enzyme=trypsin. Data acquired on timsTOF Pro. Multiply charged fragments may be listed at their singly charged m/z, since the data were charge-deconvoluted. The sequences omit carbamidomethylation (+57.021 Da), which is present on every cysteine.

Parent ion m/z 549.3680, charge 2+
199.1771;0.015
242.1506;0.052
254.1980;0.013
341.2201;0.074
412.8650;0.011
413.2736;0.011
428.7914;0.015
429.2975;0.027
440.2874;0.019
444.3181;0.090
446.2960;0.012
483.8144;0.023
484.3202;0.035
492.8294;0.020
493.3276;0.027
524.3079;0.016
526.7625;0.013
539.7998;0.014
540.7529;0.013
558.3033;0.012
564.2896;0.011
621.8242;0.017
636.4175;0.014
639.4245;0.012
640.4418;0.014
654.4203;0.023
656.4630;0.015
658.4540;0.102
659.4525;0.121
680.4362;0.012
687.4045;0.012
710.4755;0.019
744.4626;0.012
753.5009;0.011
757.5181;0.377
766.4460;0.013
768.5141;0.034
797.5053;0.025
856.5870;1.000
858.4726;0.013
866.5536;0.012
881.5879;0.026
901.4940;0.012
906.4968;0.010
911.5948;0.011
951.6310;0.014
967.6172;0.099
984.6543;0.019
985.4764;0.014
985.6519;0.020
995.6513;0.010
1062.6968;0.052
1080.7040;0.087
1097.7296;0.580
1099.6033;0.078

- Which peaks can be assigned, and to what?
  b2 = 242.1506 | b3 = 341.2201 | VVK[+86.0368] internal = 413.2736 | y7++ = 428.7914 | b4 = 440.2874 | y4 = 444.3181 | y8-NH3++ = 484.3202 | y8++ = 492.8294 | b5-H2O = 636.4175 | b5 = 654.4203 | y5 = 658.4540 | y6 = 757.5181 | y7 = 856.5870 | b8 = 951.6310 | y8-NH3 = 967.6172 | y8 = 984.6543 | y8 isotope = 985.6519 | parent = 1097.7296

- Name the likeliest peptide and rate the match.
  LQVVK[+86.0368]LLAK
Reliability: high

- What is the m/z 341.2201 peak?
  The peak at m/z 341.2201 comes from b3, that is, the first 3 residues (LQV), charge 1+.

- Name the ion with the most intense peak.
  The annotation at m/z 856.5870 is y7, which stands for the last 7 residues (VVKLLAK), charge 1+.

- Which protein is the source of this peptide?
  Sister chromatid cohesion protein PDS5 homolog B (Pds5b, Q4VA53), residues 290 to 298.

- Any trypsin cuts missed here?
  There are none.